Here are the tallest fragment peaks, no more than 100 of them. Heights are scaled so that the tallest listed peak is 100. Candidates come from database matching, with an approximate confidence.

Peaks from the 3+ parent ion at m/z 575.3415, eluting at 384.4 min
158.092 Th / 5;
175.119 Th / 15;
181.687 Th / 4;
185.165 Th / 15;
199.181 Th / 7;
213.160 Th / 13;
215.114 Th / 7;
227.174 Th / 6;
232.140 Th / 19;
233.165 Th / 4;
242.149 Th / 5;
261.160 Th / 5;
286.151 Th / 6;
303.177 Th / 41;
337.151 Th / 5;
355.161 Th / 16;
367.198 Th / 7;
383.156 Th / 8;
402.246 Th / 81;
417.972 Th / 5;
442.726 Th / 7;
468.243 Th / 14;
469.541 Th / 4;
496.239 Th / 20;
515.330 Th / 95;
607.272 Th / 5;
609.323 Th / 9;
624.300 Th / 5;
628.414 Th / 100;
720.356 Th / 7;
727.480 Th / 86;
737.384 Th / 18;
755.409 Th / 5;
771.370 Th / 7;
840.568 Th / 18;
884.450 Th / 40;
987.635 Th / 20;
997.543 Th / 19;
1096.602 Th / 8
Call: IED(-h2o)GVLQFLVLLVAGR
Assignment confidence: 70%
Runners-up: IE(-h2o)DGVLQFLVLLVAGR, 20%
Protein: Collagen alpha-3(VI) chain (COL6A3, P12111) | Residues: 936-951 | Species: Homo sapiens
Peak assignments for the leading candidate: y1 175.119, y2 232.140, y3 303.177, y4 402.246, y5 515.330, y6 628.414, y7 727.480, y8 840.568, y9 987.635, b5 496.239, b6 609.323, b7 737.384, b8 884.450, b9 997.543, b10 1096.602, y1-NH3 158.092, y2-NH3 215.114, y3-NH3 286.151, b7-NH3 720.356, a5 468.243, internal VL-CO 185.165, internal LL-CO 199.181, internal VL 213.160, internal LL 227.174, internal FL-CO 233.165, internal LQ 242.149, internal FL 261.160, internal D(-h2o)GVL 367.198, internal ED(-h2o)GV 383.156

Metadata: Sampled organism(s): Homo sapiens. Passage 4 cells conditioned serum-free 48 h; supernatant cleared, 0.22 µm filtered, ultracentrifuged at 210,000 g and PBS-washed; DTT/iodoacetamide, trypsin digestion; nanoLC (L-column2 ODS, 50 cm) on Q Exactive Plus, Mascot and Scaffold spectral counting. Conditions of this sample: strain: adipose tissue-derived mesenchymal stem cells (passage 4); material: small extracellular vesicles from culture supernatant; treatment: none (control); medium: serum-free advanced DMEM with GlutaMAX; time: 48 h conditioning; extract: ultracentrifugation-enriched small extracellular vesicles, tryptic digest. Digestion protease: trypsin.